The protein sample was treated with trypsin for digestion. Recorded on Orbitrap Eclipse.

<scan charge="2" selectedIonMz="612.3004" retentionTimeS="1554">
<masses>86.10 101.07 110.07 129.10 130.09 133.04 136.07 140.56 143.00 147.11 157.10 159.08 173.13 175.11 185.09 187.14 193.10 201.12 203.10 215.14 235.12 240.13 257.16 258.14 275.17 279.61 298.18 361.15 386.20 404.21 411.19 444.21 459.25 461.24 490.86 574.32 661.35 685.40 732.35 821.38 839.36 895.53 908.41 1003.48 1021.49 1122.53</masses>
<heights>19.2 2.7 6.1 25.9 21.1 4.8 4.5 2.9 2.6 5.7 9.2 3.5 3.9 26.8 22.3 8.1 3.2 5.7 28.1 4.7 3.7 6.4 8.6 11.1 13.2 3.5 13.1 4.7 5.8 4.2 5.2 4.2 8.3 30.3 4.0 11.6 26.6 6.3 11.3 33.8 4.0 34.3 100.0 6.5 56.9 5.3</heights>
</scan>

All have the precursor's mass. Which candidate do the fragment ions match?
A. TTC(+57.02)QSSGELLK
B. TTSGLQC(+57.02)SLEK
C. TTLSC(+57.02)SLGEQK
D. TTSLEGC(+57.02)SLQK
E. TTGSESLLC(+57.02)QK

Candidate C. Matching the b and y ions to the spectrum gives 4 for A, 4 for B, 12 for C, 7 for D and 5 for E.

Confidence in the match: 99%
Labelled peaks:
mz,ion
908.41,y8
1021.49,y9
821.38,y7
461.24,y4
203.10,b2
175.11,a2
661.35,y6
129.10,y1-H2O
185.09,b2-H2O
130.09,y1-NH3
86.10,L/I immonium
275.17,y2
298.18,b3-H2O
574.32,y5
258.14,y2-NH3
257.16,y2-H2O
187.14,internal TL-CO
1003.48,y9-H2O
386.20,y3-H2O
201.12,internal LS
147.11,y1
1122.53,y10
411.19,y7 2+
133.04,C(cam) immonium
215.14,internal TL
361.15,internal LSC(+57.02)
444.21,y4-NH3
404.21,y3
173.13,internal LS-CO
101.07,Q immonium